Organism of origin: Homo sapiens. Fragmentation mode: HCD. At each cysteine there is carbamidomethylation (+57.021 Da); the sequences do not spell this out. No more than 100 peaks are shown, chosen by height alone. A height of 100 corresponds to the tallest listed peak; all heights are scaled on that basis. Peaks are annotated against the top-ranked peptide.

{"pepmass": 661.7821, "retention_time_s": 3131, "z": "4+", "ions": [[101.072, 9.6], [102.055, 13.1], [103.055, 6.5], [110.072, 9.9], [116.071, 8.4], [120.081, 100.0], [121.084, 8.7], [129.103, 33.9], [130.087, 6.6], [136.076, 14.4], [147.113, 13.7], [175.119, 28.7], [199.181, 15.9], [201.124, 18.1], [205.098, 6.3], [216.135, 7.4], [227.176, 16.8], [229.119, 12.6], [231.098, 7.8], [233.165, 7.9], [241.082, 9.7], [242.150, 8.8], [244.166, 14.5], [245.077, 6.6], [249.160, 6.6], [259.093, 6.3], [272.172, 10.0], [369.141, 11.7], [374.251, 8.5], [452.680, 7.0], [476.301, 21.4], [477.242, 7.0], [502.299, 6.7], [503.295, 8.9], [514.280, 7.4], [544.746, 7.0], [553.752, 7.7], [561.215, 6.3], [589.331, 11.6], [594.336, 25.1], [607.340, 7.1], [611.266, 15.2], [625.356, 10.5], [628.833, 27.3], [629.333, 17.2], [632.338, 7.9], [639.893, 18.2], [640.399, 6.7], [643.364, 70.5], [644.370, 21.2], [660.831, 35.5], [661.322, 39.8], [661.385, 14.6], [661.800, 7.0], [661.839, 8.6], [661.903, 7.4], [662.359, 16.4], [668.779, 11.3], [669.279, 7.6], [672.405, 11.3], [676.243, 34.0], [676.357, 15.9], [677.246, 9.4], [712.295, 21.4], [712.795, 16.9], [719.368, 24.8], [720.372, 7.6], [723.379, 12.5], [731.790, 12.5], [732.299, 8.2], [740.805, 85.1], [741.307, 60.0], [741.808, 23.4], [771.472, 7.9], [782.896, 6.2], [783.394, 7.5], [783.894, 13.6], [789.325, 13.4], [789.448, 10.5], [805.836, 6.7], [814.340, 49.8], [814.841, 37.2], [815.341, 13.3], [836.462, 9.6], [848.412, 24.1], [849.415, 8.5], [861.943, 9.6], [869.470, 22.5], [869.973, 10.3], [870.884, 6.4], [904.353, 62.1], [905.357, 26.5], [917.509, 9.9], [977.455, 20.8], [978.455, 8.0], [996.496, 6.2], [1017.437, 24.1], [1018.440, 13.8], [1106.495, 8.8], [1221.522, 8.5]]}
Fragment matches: y1 +R at 175.119 | y3 +AK at 374.251 | y4 +E at 503.295 | y5 +E at 632.338 | y6 +S at 719.368 | y7 +E at 848.412 | y8 +E at 977.455 | y9 +E at 1106.495 | y9++ at 553.752 | y11++ +DD at 668.779 | y13++ +GS at 740.805 | y14++ +F at 814.340 | y15++ +L at 870.884 | b2 +SK at 216.135 | b5 +DDD at 561.215 | b6 +D at 676.243 | b7 +I at 789.325 | b8 +D at 904.353 | b8++ at 452.680 | b9 +L at 1017.437 | b11 +FG at 1221.522 | b11++ at 611.266 | b13++ +SD at 712.295 | y9-H2O++ at 544.746 | int DI-CO at 201.124 | int FG at 205.098 | int DI at 229.119 | int EE-CO at 231.098 | int EE-H2O at 241.082 | int DE at 245.077 | int EE at 259.093 | immonium E at 102.055 | immonium F at 120.081 | immonium F M+1 at 121.084 | y11++ M+1 at 669.279 | b6 M+1 at 677.246 | b13++ M+1 at 712.795 | y6 M+1 at 720.372 | y13++ M+1 at 741.307 | y13++ M+2 at 741.808 | y14++ M+1 at 814.841 | y14++ M+2 at 815.341 | y7 M+1 at 849.415 | b8 M+1 at 905.357 | y8 M+1 at 978.455 | b9 M+1 at 1018.440
Suggested sequence: SKDDDDIDLFGSDDEEESEEAKR [confident]
PTMs: none; Elemental formula: C106H162N28O51; Calculated mass: 2643.0944 Da; Intensity explained: 55%; Taxon: Homo sapiens; Order not shown by the fragments: S1-K2, A21-K22